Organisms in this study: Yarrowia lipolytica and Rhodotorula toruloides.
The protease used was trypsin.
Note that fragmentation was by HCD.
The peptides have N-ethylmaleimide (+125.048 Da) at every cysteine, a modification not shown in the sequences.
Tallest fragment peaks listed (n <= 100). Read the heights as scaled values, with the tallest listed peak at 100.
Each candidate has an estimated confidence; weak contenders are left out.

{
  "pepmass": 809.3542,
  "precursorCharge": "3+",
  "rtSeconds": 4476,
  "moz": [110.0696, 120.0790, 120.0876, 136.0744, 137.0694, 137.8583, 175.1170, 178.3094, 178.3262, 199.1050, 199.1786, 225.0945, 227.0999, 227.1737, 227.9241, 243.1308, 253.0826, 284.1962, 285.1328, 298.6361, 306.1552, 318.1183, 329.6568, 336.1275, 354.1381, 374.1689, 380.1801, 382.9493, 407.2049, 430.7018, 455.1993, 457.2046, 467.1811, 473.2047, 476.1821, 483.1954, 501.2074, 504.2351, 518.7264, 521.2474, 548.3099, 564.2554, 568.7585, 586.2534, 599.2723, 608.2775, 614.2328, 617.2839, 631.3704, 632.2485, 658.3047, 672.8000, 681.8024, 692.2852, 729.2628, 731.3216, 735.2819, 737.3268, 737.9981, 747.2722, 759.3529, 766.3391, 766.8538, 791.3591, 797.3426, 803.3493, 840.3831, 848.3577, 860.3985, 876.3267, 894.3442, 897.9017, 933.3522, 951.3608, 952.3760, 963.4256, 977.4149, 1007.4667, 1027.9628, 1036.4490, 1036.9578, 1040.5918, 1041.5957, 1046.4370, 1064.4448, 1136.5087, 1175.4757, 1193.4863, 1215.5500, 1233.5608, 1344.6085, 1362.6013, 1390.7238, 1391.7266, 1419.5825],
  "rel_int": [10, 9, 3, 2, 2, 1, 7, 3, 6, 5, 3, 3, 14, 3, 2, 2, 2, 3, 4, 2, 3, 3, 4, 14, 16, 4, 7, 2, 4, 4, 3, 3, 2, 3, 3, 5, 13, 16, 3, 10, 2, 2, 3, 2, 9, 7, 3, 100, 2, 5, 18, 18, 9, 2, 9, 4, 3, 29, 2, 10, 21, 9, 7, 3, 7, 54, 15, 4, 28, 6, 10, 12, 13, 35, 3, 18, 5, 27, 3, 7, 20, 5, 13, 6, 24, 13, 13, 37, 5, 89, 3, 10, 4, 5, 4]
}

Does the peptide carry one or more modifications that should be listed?
Nope.

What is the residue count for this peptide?
The peptide is 20 residues long.

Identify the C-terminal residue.
Arginine, written R.

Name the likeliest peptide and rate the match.
ESHFMDFGLEPEFTTHNTMR
Confidence in the match: 0.99
Alternative assignments: n/a

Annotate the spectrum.
110.0696 = H immonium; 120.0790 = F immonium; 175.1170 = y1; 199.1050 = int EP-CO; 227.0999 = int EP; 243.1308 = int LE; 285.1328 = int HF; 306.1552 = y2; 329.6568 = y5(2+); 336.1275 = b3-H2O; 354.1381 = b3; 374.1689 = int PEF; 380.1801 = y6(2+); 407.2049 = y3; 430.7018 = y7(2+); 467.1811 = b8-H2O(2+); 476.1821 = b8(2+); 483.1954 = b4-H2O; 501.2074 = b4; 504.2351 = y8(2+); 521.2474 = y4; 568.7585 = y9(2+); 608.2775 = y10-H2O(2+); 614.2328 = b5-H2O; 617.2839 = y10(2+); 632.2485 = b5; 658.3047 = y5; 672.8000 = y11-H2O(2+); 681.8024 = y11(2+); 729.2628 = b6-H2O; 737.3268 = y18(3+); 747.2722 = b6; 759.3529 = y6; 766.3391 = y19(3+); 766.8538 = y13(2+); 803.3493 = prec-H2O(3+); 840.3831 = y14(2+); 860.3985 = y7; 876.3267 = b7-H2O; 894.3442 = b7; 897.9017 = y15(2+); 933.3522 = b8-H2O; 951.3608 = b8; 963.4256 = y16(2+); 1007.4667 = y8; 1036.4490 = a9; 1036.9578 = y17(2+); 1046.4370 = b9-H2O; 1064.4448 = b9; 1136.5087 = y9; 1175.4757 = b10-H2O; 1193.4863 = b10; 1215.5500 = y10-H2O; 1233.5608 = y10; 1362.6013 = y11; 1419.5825 = b12